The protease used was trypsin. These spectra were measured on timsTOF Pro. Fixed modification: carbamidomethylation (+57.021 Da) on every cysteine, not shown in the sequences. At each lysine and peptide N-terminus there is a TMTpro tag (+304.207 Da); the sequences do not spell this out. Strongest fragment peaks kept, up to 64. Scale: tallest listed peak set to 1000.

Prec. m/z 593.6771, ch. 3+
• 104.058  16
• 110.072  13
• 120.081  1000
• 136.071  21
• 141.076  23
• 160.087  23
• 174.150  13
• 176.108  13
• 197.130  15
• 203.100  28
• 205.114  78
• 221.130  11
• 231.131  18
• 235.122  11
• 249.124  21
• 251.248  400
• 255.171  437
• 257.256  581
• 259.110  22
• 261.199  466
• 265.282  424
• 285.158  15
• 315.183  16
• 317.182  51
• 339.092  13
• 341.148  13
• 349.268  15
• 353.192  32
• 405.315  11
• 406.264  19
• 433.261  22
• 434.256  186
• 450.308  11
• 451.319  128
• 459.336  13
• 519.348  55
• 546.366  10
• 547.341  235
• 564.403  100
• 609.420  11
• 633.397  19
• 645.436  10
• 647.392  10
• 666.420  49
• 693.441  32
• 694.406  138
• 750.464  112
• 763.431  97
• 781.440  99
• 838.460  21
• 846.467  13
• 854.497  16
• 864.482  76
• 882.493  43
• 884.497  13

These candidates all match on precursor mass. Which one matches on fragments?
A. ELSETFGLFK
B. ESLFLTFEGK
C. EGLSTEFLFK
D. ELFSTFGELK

It is D, ELFSTFGELK.

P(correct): 99%
Ions assigned: 451.319 is y(1), 564.403 is y(2), 693.441 is y(3), 750.464 is y(4), 434.256 is b(1), 547.341 is b(2), 694.406 is b(3), 781.440 is b(4), 882.493 is b(5), 763.431 is b(4)-H2O, 864.482 is b(5)-H2O, 406.264 is a(1), 519.348 is a(2), 666.420 is a(3), 854.497 is a(5), 221.130 is int TF-CO, 249.124 is int TF, 120.081 is immonium F